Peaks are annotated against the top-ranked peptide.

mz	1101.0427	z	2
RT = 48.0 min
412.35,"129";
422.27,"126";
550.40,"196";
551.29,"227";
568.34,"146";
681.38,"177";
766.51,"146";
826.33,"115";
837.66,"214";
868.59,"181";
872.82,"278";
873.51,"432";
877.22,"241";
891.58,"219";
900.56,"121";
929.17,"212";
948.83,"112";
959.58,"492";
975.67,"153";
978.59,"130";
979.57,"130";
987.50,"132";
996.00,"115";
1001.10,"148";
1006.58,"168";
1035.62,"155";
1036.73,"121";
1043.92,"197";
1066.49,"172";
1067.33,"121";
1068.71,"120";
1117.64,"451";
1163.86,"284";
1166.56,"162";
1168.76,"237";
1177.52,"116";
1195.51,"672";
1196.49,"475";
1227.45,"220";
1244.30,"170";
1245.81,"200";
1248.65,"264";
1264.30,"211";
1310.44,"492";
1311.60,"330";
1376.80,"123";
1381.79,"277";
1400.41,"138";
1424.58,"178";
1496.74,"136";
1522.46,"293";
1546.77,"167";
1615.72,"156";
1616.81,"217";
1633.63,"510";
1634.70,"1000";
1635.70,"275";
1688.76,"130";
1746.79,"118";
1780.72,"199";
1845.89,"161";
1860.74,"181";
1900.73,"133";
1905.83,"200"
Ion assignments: 681.38 -> y6; 929.17 -> y8; 1066.49 -> y9; 1195.51 -> y10; 1310.44 -> y11; 1633.63 -> y14; 1860.74 -> y16; 959.58 -> y17++; 568.34 -> b6; 891.58 -> b9; 1006.58 -> b10; 1615.72 -> y14-H2O; 1900.73 -> y17-NH3; 550.40 -> b6-H2O; 551.29 -> b6-NH3; 873.51 -> b9-H2O; 1117.64 -> b11-H2O; 422.27 -> y4 or b5-H2O; 1067.33 -> y9 isotope; 1196.49 -> y10 isotope; 1311.60 -> y11 isotope
Proposed sequence: SPVGVQPILN[Deamidated]EHTFC[Carbamidomethyl]VGMSK
Assignment confidence: 90%
Runners-up: none close
Precursor mass error: +2.4 ppm; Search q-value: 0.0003; Protein match: Haptoglobin-related protein (HPR, P00739); Protein's organism: Homo sapiens; Neutral mass: 2200.071 Da

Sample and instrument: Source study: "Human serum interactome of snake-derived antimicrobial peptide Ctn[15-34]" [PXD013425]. The origin of the sample is Homo sapiens. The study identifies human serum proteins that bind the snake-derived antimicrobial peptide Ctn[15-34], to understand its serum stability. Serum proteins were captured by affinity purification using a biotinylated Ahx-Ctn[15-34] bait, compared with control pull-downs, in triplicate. The enzyme used for digestion was trypsin. Peptides were fragmented with CID and the spectra were recorded on LTQ Orbitrap Velos. Low-resolution MS/MS; allow 0.5 m/z on fragment masses.